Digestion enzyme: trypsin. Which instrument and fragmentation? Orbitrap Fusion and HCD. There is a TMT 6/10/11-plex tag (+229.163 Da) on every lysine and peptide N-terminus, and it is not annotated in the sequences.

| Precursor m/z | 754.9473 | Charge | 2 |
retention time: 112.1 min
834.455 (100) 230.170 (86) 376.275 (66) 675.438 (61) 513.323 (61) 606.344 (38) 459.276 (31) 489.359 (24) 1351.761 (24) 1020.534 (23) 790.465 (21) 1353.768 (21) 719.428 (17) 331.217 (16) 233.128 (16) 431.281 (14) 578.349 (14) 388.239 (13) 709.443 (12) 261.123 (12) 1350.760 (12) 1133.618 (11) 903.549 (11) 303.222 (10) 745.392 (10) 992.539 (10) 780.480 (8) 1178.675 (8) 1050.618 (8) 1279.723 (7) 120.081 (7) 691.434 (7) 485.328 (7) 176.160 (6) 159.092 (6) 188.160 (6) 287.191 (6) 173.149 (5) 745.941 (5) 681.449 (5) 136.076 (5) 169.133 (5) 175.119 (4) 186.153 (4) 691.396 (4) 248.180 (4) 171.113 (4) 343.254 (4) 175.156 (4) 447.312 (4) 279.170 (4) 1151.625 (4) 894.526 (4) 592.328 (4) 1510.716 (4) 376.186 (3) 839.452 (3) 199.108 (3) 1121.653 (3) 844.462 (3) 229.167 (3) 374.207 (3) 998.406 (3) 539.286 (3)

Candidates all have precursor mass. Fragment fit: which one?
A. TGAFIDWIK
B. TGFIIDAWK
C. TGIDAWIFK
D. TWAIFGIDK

A = TGAFIDWIK.

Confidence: confident
Fragment annotation: 120.08 [imm(F)] | 159.09 [imm(W)] | 230.17 [tag ion] | 303.22 [a1] | 331.22 [b1] | 376.19 [int(FID)] | 376.28 [y1] | 388.24 [b2] | 431.28 [a3] | 459.28 [b3] | 489.36 [y2] | 578.35 [a4] | 606.34 [b4] | 675.44 [y3] | 691.43 [a5] | 719.43 [b5] | 745.94 [p-H2O++] | 790.47 [y4] | 834.46 [b6] | 903.55 [y5] | 992.54 [a7] | 1020.53 [b7] | 1050.62 [y6] | 1121.65 [y7] | 1133.62 [b8] | 1178.68 [y8]